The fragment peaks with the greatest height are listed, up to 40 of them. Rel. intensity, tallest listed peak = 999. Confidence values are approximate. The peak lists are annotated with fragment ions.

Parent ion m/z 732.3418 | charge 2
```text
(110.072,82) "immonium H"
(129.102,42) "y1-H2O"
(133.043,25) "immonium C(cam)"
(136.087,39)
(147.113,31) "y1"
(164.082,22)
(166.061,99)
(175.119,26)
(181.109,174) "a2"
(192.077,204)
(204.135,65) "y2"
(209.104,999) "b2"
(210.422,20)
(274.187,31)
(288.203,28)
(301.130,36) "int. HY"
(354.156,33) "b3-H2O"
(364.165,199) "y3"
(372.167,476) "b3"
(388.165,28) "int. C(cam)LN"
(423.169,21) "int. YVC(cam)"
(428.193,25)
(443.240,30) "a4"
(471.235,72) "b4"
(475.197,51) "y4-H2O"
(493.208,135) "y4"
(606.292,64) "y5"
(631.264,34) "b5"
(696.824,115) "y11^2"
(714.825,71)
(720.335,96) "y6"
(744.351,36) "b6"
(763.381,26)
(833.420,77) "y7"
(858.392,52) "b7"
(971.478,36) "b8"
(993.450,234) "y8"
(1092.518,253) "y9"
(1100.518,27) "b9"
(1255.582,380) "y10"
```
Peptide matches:
1) AHYVC(cam)LNIEC(cam)GK (confidence 99%)
Modifications: carbamidomethylation on C5 and carbamidomethylation on C10; Chemical formula: C62H98N18O19S2; Mass error: -0.4 ppm; Matched intensity: 87%; Cleavages seen: 11 of 11; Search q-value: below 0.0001; Taxon: Cupriavidus necator; Neutral mass: 1462.669 Da; Residues whose order the peaks leave open: none

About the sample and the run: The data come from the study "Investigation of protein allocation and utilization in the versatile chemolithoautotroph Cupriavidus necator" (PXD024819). Sample origin: Cupriavidus necator H16. Conditions of this sample: strain: H16 (DSM 428); genome: GCA_000009285.2; material: whole cells; setting: chemostat steady state; medium: minimal medium, ammonium limitation (fructose carbon source); dilution rate: 0.20 per hour. The proteins underwent trypsin digestion. Fragmentation was carried out by HCD, with Q Exactive HF as the instrument.